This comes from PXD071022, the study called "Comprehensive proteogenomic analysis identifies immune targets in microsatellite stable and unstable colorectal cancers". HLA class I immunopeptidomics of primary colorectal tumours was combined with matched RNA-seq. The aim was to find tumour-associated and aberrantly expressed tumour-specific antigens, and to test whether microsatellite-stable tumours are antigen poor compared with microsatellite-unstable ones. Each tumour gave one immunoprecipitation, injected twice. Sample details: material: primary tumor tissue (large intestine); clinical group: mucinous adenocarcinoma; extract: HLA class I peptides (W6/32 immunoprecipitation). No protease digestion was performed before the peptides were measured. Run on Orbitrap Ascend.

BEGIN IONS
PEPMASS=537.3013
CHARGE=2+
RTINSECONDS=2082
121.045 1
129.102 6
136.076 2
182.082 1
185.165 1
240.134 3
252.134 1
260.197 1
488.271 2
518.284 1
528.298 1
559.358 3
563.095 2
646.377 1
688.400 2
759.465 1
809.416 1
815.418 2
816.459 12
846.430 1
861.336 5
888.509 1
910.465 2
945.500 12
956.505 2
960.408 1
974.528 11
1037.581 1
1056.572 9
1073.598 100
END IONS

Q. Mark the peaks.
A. y5 = 559.358 | y6 +E = 688.400 | y7 +Q = 816.459 | y8 +E = 945.500 | b2-H2O = 240.134 | precursor-H2O++ = 528.298 | precursor = 1073.598

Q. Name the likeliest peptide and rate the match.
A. {"KEQETALRV": "99%"}

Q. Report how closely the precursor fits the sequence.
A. Taking 537.3011 as the calculated m/z, the error equals +0.3 ppm.